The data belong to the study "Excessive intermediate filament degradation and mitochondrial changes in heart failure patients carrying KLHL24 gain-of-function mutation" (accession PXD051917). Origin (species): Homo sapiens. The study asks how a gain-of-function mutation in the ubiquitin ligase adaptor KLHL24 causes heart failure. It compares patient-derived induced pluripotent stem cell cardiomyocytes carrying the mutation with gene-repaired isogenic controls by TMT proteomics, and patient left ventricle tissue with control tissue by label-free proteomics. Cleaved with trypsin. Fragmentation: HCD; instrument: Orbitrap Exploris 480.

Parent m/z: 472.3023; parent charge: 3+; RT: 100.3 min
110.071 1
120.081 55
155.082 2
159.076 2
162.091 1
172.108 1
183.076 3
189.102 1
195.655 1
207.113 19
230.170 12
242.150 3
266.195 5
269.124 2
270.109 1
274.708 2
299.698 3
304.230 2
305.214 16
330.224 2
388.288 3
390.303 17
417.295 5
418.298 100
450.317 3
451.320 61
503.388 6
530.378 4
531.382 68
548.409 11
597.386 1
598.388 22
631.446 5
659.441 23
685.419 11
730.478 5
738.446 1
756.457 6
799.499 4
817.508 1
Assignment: [TMTpro]-LLQASFK[TMTpro] - confident, 99%
Mods: a TMTpro tag on the N-terminus and a TMTpro tag on K7; Mass error: +0.7 ppm; Backbone bonds with an ion: 6 of 6; Protein's organism: Homo sapiens; Neutral mass: 1413.885 Da
Interpreted peaks: 120.081 imm(F), 159.076 int(AS), 242.150 int(LQ), 299.698 y2(2+), 305.214 cleaved tag, 390.303 a1, 418.298 b1, 451.320 y1, 503.388 a2, 531.382 b2, 598.388 y2, 631.446 a3, 659.441 b3, 685.419 y3, 730.478 b4, 738.446 y4-H2O, 756.457 y4, 799.499 b5-H2O, 817.508 b5